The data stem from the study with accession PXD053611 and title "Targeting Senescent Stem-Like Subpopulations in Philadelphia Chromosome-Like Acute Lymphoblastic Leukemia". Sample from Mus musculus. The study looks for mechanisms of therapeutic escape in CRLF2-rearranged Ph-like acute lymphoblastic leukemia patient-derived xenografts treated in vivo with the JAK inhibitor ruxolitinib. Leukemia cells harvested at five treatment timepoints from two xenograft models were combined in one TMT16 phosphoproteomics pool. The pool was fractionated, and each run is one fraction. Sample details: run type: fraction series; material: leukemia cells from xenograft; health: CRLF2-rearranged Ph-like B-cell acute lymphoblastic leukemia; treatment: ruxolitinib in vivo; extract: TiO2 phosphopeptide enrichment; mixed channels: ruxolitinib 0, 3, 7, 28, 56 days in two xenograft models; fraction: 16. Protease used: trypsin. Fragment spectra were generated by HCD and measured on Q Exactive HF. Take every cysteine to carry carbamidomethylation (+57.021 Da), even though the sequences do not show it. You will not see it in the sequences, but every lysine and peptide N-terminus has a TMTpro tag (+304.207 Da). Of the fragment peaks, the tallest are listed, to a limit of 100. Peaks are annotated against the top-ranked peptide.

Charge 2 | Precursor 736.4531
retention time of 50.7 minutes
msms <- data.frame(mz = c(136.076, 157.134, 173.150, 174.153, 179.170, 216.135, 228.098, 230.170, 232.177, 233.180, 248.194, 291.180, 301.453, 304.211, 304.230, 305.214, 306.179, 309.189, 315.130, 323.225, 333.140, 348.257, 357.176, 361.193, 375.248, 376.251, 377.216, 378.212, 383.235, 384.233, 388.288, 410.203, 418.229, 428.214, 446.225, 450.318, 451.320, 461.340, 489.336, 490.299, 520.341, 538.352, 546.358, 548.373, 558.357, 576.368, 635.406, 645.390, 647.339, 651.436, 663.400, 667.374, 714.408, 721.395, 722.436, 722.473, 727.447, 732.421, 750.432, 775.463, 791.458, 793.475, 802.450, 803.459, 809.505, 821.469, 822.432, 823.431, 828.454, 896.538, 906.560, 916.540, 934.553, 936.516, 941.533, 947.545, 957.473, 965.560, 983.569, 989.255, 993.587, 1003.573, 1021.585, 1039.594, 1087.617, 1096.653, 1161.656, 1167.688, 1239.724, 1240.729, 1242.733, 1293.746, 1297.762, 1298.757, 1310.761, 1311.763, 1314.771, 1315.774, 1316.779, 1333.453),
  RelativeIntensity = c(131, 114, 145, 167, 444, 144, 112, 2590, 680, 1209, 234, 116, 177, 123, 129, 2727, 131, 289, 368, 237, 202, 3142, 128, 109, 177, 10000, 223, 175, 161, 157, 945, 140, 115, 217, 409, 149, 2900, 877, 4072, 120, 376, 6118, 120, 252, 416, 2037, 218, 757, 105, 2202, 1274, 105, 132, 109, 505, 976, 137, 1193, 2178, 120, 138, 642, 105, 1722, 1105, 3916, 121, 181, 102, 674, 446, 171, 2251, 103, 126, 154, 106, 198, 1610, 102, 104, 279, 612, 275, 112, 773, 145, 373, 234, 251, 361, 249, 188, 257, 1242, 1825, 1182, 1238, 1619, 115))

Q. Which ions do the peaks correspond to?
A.
mz,ion
451.320,y_1 +K
538.352,y_2 +S
651.436,y_3 +I
722.473,y_4 +A
809.505,y_5 +S
896.538,y_6 +S
983.569,y_7 +S
1096.653,y_8 +I
376.251,b_1 +A
489.336,b_2 +I
576.368,b_3 +S
663.400,b_4 +S
750.432,b_5 +S
821.469,b_6 +A
934.553,b_7 +I
1021.585,b_8 +S
520.341,y_2-H2O
965.560,y_7-H2O
558.357,b_3-H2O
645.390,b_4-H2O
732.421,b_5-H2O
803.459,b_6-H2O
916.540,b_7-H2O
1003.573,b_8-H2O
348.257,a_1
461.340,a_2
548.373,a_3
635.406,a_4
722.436,a_5
793.475,a_6
906.560,a_7
993.587,a_8
727.447,p-H2O^2+
333.140,SSSA internal
305.214,whole tag

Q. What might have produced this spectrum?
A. AISSSAISK
Confidence: firm
Alternative assignments: none

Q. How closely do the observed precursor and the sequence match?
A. By calculation the m/z is 736.4524, which means an error of +0.9 ppm.

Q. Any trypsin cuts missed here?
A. Zero.